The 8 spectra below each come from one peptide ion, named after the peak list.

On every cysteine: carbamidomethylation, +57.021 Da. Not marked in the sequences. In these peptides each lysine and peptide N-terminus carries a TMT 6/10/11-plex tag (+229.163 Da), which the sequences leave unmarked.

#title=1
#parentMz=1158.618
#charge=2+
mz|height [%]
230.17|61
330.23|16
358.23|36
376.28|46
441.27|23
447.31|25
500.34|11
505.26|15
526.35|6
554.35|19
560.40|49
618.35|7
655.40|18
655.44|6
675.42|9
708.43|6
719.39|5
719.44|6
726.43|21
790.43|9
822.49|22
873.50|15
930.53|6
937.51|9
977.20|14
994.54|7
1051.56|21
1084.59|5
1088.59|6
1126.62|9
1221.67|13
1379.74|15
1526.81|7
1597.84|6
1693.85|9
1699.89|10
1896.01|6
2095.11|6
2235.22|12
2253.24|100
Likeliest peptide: QM[+15.9949]ITAFGTGIGGDFDLAK - 99%
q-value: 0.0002
Order not fixed by the main ion series: G7-T8, G9-I10, G11-D13
Interpreted peaks: 230.17 whole tag, 330.23 a1, 358.23 b1, 376.28 y1, 441.27 b2-CH4SO, 447.31 y2, 505.26 b2, 554.35 b3-CH4SO, 560.40 y3, 618.35 b3, 655.40 b4-CH4SO, 675.42 y4, 719.39 b4, 726.43 b5-CH4SO, 790.43 b5, 822.49 y5, 873.50 b6-CH4SO, 930.53 b7-CH4SO, 937.51 b6, 1051.56 y8, 1088.59 b9-CH4SO, 1126.62 precursor-CH4SO++, 1221.67 y10, 1526.81 y13, 1597.84 y14

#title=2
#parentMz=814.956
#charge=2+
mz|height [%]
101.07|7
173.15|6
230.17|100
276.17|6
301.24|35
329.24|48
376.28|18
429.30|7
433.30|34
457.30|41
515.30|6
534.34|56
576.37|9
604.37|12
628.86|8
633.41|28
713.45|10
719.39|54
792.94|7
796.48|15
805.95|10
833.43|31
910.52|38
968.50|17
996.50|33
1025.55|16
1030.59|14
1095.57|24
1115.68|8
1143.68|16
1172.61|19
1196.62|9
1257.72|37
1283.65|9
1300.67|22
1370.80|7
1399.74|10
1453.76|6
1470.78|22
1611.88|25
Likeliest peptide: VQFDNYVTGK - 99%
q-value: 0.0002
Order not fixed by the main ion series: none
Interpreted peaks: 101.07 immonium Q, 230.17 whole tag, 301.24 a1, 329.24 b1, 376.28 y1, 429.30 a2, 433.30 y2, 457.30 b2, 534.34 y3, 576.37 a3, 604.37 b3, 633.41 y4, 719.39 b4, 796.48 y5, 805.95 precursor-H2O++, 833.43 b5, 910.52 y6, 968.50 a6, 996.50 b6, 1025.55 y7, 1095.57 b7, 1172.61 y8, 1196.62 b8, 1283.65 y9-NH3, 1300.67 y9

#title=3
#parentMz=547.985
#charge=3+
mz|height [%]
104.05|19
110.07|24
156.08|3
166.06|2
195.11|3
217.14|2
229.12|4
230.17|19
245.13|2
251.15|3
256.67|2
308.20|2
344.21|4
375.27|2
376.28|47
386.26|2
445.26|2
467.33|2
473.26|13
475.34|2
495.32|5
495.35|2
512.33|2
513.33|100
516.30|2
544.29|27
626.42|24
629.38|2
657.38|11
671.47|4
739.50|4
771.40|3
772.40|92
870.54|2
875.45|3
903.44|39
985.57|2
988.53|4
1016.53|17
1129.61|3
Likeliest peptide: NEAIDMLIHK - 99%
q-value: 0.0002
Order not fixed by the main ion series: none
Interpreted peaks: 104.05 immonium M, 110.07 immonium H, 217.14 ML-CO internal, 229.12 ID internal, 230.17 whole tag, 245.13 ML internal, 251.15 IH internal, 344.21 b1, 376.28 y1, 445.26 a2, 473.26 b2, 495.32 y2-H2O, 513.33 y2, 516.30 a3, 544.29 b3, 626.42 y3, 629.38 a4, 657.38 b4, 739.50 y4, 772.40 b5, 870.54 y5, 875.45 a6, 903.44 b6, 985.57 y6, 988.53 a7, 1016.53 b7, 1129.61 b8

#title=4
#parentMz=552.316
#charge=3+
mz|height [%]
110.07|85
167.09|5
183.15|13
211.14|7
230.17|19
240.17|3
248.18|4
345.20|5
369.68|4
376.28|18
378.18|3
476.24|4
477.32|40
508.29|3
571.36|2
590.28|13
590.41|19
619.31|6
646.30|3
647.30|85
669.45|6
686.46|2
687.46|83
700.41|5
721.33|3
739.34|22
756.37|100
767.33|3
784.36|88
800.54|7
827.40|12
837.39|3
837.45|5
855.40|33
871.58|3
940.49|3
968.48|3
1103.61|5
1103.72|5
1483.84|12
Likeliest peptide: DMNGHALPLTK - 99%
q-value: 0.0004
Order not fixed by the main ion series: none
Interpreted peaks: 110.07 immonium H, 183.15 LP-CO internal, 211.14 LP internal, 230.17 whole tag, 345.20 b1, 376.28 y1, 476.24 b2, 477.32 y2, 590.28 b3, 590.41 y3, 619.31 a4, 647.30 b4, 669.45 y4-H2O, 687.46 y4, 756.37 a5, 767.33 b5-NH3, 784.36 b5, 800.54 y5, 827.40 a6, 837.39 b6-H2O, 855.40 b6, 871.58 y6, 940.49 a7, 968.48 b7

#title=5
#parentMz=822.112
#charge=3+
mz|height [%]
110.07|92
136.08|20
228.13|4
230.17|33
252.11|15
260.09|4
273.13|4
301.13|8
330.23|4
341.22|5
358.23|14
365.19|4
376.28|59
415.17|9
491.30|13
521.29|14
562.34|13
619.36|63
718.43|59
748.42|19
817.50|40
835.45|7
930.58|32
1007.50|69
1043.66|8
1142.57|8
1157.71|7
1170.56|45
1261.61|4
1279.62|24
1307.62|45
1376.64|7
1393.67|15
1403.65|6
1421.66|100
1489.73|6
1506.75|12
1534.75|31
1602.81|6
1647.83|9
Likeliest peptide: QYVQSGDYHNILVVGADK - 99%
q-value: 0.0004
Order not fixed by the main ion series: V3-Q4, G6-D7
Interpreted peaks: 110.07 immonium H, 136.08 immonium Y, 228.13 VQ internal, 230.17 whole tag, 252.11 HN internal, 260.09 SGD internal, 273.13 YH-CO internal, 301.13 YH internal, 330.23 a1, 341.22 NIL internal, 358.23 b1, 365.19 HNI internal, 376.28 y1, 415.17 YHN internal, 491.30 y2, 521.29 b2, 562.34 y3, 619.36 y4, 718.43 y5, 748.42 b4, 817.50 y6, 835.45 b5, 930.58 y7, 1007.50 b7, 1043.66 y8, 1142.57 a8, 1157.71 y9, 1170.56 b8, 1279.62 a9, 1307.62 b9, 1393.67 a10, 1403.65 b10-H2O, 1421.66 b10, 1506.75 a11, 1534.75 b11, 1647.83 b12

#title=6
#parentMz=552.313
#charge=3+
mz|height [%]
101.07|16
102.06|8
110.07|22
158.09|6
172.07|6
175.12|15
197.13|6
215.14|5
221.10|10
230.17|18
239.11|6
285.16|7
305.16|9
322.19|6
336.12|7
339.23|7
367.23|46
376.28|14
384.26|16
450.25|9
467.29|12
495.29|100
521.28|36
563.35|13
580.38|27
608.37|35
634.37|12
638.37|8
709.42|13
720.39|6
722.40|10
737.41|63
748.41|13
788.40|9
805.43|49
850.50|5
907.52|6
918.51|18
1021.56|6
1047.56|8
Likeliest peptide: HQLEIGNIAQFR - 99%
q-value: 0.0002
Order not fixed by the main ion series: none
Interpreted peaks: 101.07 immonium Q, 102.06 immonium E, 110.07 immonium H, 158.09 y1-NH3, 172.07 GN internal, 175.12 y1, 230.17 whole tag, 285.16 IGN internal, 305.16 y2-NH3, 322.19 y2, 339.23 a1, 367.23 b1, 450.25 y3, 467.29 a2, 495.29 b2, 521.28 y4, 580.38 a3, 608.37 b3, 634.37 y5, 709.42 a4, 720.39 b4-NH3, 737.41 b4, 748.41 y6, 788.40 y7-NH3, 805.43 y7, 850.50 b5, 907.52 b6, 918.51 y8, 1021.56 b7, 1047.56 y9

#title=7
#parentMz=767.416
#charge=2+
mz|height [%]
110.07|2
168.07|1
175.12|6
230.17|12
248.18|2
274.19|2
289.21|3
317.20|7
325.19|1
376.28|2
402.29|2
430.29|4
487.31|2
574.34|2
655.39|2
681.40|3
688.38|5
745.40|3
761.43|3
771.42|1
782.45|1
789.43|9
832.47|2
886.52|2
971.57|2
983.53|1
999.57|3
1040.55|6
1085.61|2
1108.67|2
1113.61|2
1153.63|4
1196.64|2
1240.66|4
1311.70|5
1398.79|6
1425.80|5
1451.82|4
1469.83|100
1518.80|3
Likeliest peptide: SLGSNTPINM[+15.9949]VR - 99%
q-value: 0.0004
Order not fixed by the main ion series: P7-I8
Interpreted peaks: 175.12 y1, 230.17 whole tag, 274.19 y2, 289.21 a1, 317.20 b1, 325.19 PIN internal, 402.29 a2, 430.29 b2, 487.31 b3, 574.34 b4, 681.40 y6-CH4SO, 688.38 b5, 745.40 y6, 761.43 a6, 771.42 b6-H2O, 782.45 y7-CH4SO, 789.43 b6, 971.57 a8, 983.53 y9-CH4SO, 999.57 b8, 1040.55 y10-CH4SO, 1085.61 a9, 1113.61 b9, 1153.63 y11-CH4SO, 1196.64 b10-CH4SO

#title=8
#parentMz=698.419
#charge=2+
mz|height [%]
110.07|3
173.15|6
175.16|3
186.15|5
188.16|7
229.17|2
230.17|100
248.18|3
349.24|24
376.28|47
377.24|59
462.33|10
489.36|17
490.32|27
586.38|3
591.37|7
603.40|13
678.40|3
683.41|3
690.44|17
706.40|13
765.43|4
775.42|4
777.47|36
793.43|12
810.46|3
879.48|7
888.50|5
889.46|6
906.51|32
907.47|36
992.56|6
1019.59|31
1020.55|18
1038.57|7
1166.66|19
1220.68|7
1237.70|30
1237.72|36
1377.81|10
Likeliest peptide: FIESSNIK - 99%
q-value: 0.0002
Order not fixed by the main ion series: none
Interpreted peaks: 230.17 whole tag, 349.24 a1, 376.28 y1, 377.24 b1, 462.33 a2, 489.36 y2, 490.32 b2, 586.38 y3-NH3, 591.37 a3, 603.40 y3, 678.40 a4, 690.44 y4, 706.40 b4, 765.43 a5, 775.42 b5-H2O, 777.47 y5, 793.43 b5, 879.48 a6, 888.50 y6-H2O, 889.46 b6-H2O, 906.51 y6, 907.47 b6, 992.56 a7, 1019.59 y7, 1020.55 b7

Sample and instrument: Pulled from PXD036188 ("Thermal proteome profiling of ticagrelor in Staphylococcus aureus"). Source species: Staphylococcus aureus. Digestion of the proteins employed trypsin. Spectra were acquired on Q Exactive.